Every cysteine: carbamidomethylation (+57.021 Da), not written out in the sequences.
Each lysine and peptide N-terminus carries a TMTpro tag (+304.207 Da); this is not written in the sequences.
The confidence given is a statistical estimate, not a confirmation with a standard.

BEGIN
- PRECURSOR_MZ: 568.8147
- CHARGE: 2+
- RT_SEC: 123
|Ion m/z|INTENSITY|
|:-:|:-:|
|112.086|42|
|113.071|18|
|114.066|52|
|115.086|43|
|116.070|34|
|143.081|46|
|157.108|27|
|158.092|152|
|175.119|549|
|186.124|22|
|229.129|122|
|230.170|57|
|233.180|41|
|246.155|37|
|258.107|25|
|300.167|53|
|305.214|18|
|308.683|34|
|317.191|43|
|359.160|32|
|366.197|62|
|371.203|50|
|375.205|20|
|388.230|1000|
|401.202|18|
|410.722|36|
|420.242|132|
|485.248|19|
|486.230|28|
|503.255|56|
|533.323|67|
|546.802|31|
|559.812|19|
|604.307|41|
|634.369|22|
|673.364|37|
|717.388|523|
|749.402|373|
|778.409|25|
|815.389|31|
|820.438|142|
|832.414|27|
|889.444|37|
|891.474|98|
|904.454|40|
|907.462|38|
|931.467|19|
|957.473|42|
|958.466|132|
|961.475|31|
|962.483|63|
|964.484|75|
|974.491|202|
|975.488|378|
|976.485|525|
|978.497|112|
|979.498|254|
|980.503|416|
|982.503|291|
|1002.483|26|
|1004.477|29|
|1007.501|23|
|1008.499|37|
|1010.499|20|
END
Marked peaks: 175.119 y1+, 246.155 y2+, 317.191 y3+, 388.230 y4+, 503.255 y5+, 604.307 y6+, 717.388 y7+, 420.242 b1+, 533.323 b2+, 634.369 b3+, 749.402 b4+, 820.438 b5+, 891.474 b6+, 157.108 y1-H2O+, 158.092 y1-NH3+, 229.129 y2-NH3+, 300.167 y3-NH3+, 371.203 y4-NH3+, 485.248 y5-H2O+, 486.230 y5-NH3+, 559.812 prec-H2O++, 115.086 int AA-CO, 143.081 int AA, 258.107 int DAA, 401.202 int LTDA, 112.086 immonium R-NH3, 305.214 tag ion
Possible sequences:
1. DLTDAAAR (prob. 99%)
Chemical formula: C41[13C]7H82N12[15N]2O17
Monoisotopic mass: 1135.6158 Da
Matched intensity: 53%
Cleavages seen: 7 of 7
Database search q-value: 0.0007
Organism: Homo sapiens
Order taken from the database: none

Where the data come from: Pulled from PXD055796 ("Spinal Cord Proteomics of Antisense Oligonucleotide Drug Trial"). Species of origin: Homo sapiens. Conditions of this sample: run type: fraction series; material: spinal cord tissue; extract: high-pH reversed-phase peptide fraction; fraction: 43. Digestion of the proteins employed trypsin. Data were collected with HCD fragmentation on Orbitrap Astral.